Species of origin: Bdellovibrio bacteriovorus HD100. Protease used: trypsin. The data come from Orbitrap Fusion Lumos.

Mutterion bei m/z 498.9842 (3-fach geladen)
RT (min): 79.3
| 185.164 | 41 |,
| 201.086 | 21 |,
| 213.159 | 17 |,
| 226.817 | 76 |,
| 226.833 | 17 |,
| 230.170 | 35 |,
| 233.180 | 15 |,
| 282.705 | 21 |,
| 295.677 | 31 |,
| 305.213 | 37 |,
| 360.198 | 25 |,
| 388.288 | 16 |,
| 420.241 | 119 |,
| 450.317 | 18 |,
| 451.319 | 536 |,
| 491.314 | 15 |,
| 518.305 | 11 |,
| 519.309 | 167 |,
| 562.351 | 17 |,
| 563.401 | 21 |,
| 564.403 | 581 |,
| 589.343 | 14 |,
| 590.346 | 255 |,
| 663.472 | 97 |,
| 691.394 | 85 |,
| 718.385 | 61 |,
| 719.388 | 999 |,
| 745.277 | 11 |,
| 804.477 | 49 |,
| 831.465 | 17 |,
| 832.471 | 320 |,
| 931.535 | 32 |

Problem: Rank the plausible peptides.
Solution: (tmtpro)-DVAELVLK(tmtpro) 0.99

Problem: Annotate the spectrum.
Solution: int LV-CO (185.164); int AE (201.086); int LV (213.159); y2++ (282.705); tag ion (305.213); b1 (420.241); y1 (451.319); a2 (491.314); b2 (519.309); a3 (562.351); y2 (564.403); b3 (590.346); y3 (663.472); a4 (691.394); b4 (719.388); a5 (804.477); b5 (832.471); b6 (931.535)

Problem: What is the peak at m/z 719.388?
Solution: That's b4 at m/z 719.388, in other words the first 4 residues (DVAE), charge 1+.

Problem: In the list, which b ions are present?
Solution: b1, b2, b3, b4, b5 and b6.